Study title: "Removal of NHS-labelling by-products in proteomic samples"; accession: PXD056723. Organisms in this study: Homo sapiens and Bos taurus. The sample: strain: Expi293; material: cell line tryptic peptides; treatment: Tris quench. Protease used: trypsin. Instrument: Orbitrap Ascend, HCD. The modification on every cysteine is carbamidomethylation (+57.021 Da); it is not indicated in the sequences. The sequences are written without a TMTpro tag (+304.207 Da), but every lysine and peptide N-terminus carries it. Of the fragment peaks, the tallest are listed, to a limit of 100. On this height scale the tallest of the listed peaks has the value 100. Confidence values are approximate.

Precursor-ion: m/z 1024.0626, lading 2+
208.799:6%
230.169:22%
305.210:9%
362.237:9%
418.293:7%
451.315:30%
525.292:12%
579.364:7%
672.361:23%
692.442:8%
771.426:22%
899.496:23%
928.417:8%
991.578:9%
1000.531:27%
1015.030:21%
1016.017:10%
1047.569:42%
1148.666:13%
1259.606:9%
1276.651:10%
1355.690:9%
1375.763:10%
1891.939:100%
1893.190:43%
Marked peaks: 451.315 is y1; 579.364 is y2; 1148.666 is y7; 1375.763 is y9; 362.237 is b1; 525.292 is b2; 672.361 is b3; 771.426 is b4; 899.496 is b5; 1000.531 is b6; 1355.690 is b9; 305.210 is whole tag
Candidate peptides:
- GYFVQTPEELQK [almost certain]
Monoisotopic mass: 2046.1283 Da; Error: -8.6 ppm; Matched intensity: 40%; Bonds covered: 9 of 11; Observed mass: 2046.111 Da; Order not fixed by the main ion series: P7-E9